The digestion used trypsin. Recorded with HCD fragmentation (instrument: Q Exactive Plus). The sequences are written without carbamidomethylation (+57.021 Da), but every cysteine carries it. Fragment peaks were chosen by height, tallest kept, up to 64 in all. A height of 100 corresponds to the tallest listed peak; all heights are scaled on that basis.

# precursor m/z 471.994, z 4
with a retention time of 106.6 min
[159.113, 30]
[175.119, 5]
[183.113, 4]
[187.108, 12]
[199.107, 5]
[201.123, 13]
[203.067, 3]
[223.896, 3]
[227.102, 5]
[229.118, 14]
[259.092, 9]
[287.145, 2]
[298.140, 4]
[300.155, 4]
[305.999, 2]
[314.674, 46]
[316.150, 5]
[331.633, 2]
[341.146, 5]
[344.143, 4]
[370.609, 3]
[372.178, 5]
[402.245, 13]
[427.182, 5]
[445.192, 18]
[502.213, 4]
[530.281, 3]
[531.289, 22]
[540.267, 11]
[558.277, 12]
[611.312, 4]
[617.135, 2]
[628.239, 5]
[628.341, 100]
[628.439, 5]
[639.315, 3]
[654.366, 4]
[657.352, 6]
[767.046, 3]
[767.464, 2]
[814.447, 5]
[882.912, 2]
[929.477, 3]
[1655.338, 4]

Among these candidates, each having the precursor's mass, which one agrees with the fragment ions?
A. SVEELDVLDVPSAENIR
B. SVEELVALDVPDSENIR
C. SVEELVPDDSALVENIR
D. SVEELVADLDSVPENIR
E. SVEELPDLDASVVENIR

Candidate D. Matches among the b and y ions: 7 for A, 9 for B, 8 for C, 12 for D and 7 for E.

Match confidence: confident, 99%
Peak identities:
- 159.113: a2
- 175.119: y1
- 187.108: b2
- 199.107: internal PE-CO
- 201.123: internal VE-CO
- 203.067: internal DS
- 227.102: internal PE
- 229.118: internal VE
- 259.092: internal EE
- 298.140: b3-H2O
- 300.155: internal ADL
- 314.674: y5++
- 316.150: b3
- 341.146: internal PEN
- 344.143: internal DLD
- 372.178: internal EEL
- 402.245: y3
- 427.182: b4-H2O
- 445.192: b4
- 530.281: a5
- 531.289: y4
- 540.267: b5-H2O
- 558.277: b5
- 611.312: y5-NH3
- 628.341: y5
- 657.352: b6
- 814.447: y7
- 929.477: y8